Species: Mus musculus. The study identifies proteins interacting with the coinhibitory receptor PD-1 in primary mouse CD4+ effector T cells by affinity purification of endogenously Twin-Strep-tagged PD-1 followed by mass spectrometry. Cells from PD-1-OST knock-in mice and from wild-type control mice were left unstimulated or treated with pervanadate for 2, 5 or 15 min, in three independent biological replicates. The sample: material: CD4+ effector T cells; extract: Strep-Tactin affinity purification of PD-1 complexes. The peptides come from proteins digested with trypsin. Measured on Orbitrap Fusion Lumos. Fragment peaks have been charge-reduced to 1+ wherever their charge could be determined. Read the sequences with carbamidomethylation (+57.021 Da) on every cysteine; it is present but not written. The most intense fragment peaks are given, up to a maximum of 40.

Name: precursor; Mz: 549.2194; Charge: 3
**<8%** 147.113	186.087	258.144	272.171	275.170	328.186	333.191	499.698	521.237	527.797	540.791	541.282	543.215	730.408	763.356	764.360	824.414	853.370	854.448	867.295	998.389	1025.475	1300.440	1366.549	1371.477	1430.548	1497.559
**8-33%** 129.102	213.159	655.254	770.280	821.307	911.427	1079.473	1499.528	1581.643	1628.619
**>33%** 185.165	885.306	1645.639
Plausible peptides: unknown
Precursor neutral mass: 1644.636 Da